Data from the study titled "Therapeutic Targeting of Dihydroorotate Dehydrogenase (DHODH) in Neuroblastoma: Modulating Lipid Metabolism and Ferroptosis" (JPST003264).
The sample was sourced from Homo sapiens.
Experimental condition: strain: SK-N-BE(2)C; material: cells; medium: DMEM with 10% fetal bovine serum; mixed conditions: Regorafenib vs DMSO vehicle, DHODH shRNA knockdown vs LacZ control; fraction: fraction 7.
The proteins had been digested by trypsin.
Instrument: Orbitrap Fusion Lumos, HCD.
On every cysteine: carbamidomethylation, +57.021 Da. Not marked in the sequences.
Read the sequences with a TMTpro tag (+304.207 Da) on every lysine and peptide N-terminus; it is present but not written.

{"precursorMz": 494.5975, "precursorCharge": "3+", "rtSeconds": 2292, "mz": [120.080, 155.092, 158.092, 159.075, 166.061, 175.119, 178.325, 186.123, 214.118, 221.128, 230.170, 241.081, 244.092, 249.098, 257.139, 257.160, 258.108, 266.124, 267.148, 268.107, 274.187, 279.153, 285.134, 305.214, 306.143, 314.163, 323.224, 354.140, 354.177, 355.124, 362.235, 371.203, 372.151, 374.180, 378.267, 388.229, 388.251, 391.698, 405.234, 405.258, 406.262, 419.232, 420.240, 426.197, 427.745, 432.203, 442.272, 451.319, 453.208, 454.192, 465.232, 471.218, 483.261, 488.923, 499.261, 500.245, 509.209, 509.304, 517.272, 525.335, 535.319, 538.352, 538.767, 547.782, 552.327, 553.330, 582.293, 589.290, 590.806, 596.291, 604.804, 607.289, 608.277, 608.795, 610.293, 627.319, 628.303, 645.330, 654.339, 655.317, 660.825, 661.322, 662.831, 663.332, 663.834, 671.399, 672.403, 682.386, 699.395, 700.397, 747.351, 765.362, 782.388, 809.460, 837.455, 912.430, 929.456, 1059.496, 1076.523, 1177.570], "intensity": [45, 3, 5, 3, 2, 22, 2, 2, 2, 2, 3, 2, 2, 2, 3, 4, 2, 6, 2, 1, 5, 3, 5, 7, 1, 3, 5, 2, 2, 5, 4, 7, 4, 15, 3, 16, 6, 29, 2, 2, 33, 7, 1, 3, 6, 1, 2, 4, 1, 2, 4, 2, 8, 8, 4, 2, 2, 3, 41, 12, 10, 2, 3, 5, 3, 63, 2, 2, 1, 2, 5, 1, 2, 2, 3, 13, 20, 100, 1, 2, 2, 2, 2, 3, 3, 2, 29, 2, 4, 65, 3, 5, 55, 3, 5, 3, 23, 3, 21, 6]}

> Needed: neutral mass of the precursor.
With 1.00728 as the proton mass, (m/z − 1.00728) × 3 = 1480.771 Da.

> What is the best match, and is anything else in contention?
TFFHQENVR
Certainty: secure
Alternatives: none close

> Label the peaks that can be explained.
y1 at 175.12 | y2 at 274.19 | y3 at 388.23 | y4 at 517.27 | y5 at 645.33 | y6 at 782.39 | y6^2 at 391.70 | y7 at 929.46 | y7^2 at 465.23 | y8 at 1076.52 | y8^2 at 538.77 | b1 at 406.26 | b2 at 553.33 | b3 at 700.40 | b4 at 837.46 | b4^2 at 419.23 | b5^2 at 483.26 | b6^2 at 547.78 | b7^2 at 604.80 | b8^2 at 654.34 | y1-NH3 at 158.09 | y2-NH3 at 257.16 | y3-NH3 at 371.20 | y4-H2O at 499.26 | y4-NH3 at 500.25 | y5-H2O at 627.32 | y5-NH3 at 628.30 | y5-H2O^2 at 314.16 | y6-NH3 at 765.36 | y7-NH3 at 912.43 | y8-NH3 at 1059.50 | b2-H2O at 535.32 | b3-H2O at 682.39 | b7-NH3^2 at 596.29 | a1 at 378.27 | a2 at 525.34 | a3 at 672.40 | a4 at 809.46 | precursor-NH3^3 at 488.92 | int. NV-CO at 186.12 | int. NV at 214.12 | int. EN at 244.09 | int. FH-CO at 257.14 | int. QE at 258.11 | int. HQ at 266.12 | int. FH at 285.13 | int. QEN-H2O at 354.14 | int. QEN at 372.15 | int. FFH at 432.20 | int. QENV at 471.22 | int. HQEN at 509.21 | Imm-F at 120.08 | intact tag at 305.21

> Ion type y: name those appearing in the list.
y1, y2, y3, y4, y5, y6, y7 and y8.

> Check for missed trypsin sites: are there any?
No missed sites.

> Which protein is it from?
Large subunit GTPase 1 homolog (LSG1, Q9H089), residues 595 to 603.